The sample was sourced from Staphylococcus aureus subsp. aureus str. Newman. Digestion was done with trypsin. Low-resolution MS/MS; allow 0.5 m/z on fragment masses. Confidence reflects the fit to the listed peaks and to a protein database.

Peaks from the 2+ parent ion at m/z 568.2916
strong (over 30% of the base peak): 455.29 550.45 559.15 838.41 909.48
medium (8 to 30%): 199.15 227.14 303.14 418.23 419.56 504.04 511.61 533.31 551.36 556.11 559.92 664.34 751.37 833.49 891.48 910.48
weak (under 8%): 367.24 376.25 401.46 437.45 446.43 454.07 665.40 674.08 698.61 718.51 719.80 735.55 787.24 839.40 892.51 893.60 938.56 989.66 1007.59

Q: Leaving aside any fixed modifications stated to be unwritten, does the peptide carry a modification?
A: None to report.

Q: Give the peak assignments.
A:
303.14 → y2
418.23 → y3
533.31 → y4
664.34 → y5
751.37 → y6
376.25 → y6++
838.41 → y7
909.48 → y8
455.29 → y8++
227.14 → b2
718.51 → b7
833.49 → b8
989.66 → b9
891.48 → y8-H2O
367.24 → b4-H2O
199.15 → a2
559.15 → precursor-H2O++
665.40 → y5 13C
839.40 → y7 13C
910.48 → y8 13C

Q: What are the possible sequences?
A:
1. LIASSMDDRK 0.99

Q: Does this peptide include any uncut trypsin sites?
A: The chain stayed uncut after R9, which makes 1.